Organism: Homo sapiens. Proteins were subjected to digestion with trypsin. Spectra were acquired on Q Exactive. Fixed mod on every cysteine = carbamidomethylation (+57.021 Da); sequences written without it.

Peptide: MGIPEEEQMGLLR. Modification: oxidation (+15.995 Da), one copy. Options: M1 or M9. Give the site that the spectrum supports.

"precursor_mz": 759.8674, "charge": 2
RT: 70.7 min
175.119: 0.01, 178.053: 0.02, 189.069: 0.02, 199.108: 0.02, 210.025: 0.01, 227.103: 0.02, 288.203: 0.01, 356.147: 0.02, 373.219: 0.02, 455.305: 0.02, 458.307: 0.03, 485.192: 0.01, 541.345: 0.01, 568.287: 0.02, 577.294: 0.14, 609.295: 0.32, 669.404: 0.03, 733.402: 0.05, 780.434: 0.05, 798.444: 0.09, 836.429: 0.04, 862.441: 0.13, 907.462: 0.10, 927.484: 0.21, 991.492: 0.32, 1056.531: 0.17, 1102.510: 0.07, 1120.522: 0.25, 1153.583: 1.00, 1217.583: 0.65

It sits on M9: MGIPEEEQM(ox)GLLR. A fit to y10 2+ at 609.295, y8 at 991.492 and y10 at 1217.583 is obtained with M9 and not with M1.

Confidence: very high
Labelled peaks: y1 at 175.119 | b2 at 189.069 | PE-CO internal at 199.108 | PE internal at 227.103 | y2 at 288.203 | PEE internal at 356.147 | y4 at 458.307 | y5-CH4SO at 541.345 | y10-CH4SO 2+ at 577.294 | y10 2+ at 609.295 | y6-CH4SO at 669.404 | y6 at 733.402 | y7-CH4SO at 798.444 | y7 at 862.441 | y8-CH4SO at 927.484 | y8 at 991.492 | y9-CH4SO at 1056.531 | y9-H2O at 1102.510 | y9 at 1120.522 | y10-CH4SO at 1153.583 | y10 at 1217.583